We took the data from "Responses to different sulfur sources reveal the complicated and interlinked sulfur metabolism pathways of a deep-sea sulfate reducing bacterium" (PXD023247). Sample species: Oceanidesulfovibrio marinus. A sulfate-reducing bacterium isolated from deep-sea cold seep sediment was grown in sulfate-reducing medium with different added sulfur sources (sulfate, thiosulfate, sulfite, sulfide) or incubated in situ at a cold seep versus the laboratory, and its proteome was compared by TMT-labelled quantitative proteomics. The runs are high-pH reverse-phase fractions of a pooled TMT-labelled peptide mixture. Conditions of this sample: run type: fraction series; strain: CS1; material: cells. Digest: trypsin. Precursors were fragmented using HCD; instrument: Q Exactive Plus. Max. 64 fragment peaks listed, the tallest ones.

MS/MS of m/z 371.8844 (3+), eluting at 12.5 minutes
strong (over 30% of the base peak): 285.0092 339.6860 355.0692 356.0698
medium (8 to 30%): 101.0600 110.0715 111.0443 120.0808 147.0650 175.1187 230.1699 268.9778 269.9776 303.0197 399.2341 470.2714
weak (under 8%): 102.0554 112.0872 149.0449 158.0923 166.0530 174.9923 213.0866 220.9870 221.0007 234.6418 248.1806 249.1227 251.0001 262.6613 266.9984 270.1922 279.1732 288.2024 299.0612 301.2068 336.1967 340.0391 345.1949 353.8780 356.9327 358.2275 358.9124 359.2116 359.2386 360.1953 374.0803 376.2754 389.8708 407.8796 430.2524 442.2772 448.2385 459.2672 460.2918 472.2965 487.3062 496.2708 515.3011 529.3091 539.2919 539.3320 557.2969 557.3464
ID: RLEASPTALR
Est. probability: 90%
PTMs: none | Elemental formula: C47H84N16O15 | Backbone bonds with an ion: 8 of 9 | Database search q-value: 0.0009 | Species: Oceanidesulfovibrio marinus | Neutral mass: 1112.631 Da | Residues the ladder does not order: R1-L2
Identified fragments: 175.1187 is y1, 470.2714 is b4, 399.2341 is b3, 288.2024 is y2, 359.2386 is y3, 460.2918 is y4, 442.2772 is y4-H2O, 539.3320 is y5-H2O, 158.0923 is y1-NH3, 279.1732 is y5^2, 112.0872 is imm. R-NH3, 270.1922 is b2, 102.0554 is imm. E, 539.2919 is b5-H2O